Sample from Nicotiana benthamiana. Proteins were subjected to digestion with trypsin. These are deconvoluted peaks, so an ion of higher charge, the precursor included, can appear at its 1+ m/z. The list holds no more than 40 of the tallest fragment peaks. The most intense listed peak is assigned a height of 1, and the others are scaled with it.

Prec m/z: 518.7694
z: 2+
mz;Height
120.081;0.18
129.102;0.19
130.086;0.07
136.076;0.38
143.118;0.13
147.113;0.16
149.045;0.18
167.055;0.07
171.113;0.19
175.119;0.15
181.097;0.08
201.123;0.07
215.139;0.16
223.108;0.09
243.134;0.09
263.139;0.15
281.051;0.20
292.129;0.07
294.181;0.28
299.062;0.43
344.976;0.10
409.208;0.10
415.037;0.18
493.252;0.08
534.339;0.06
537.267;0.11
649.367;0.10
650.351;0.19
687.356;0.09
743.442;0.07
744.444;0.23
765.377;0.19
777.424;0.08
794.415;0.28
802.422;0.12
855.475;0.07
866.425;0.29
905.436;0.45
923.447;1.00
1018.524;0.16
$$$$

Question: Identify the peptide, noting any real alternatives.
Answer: IGTDIQDFK - 99%

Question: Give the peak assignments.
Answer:
y1 +K: 147.113
y2 +F: 294.181
y3 +D: 409.208
y4 +Q: 537.267
y5 +I: 650.351
y6 +D: 765.377
y7 +T: 866.425
y8 +G: 923.447
b2 +IG: 171.113
y1-H2O: 129.102
y1-NH3: 130.086
y8-H2O: 905.436
a2: 143.118
Imm-F: 120.081

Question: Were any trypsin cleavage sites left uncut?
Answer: None.

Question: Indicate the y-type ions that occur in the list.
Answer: y1, y2, y3, y4, y5, y6, y7 and y8.

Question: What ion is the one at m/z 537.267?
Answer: m/z 537.267 is labelled y4, which refers to the last 4 residues (QDFK), charge 1+.

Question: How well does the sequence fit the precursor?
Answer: The theoretical value, m/z 518.7691, yields a relative error of +0.6 ppm.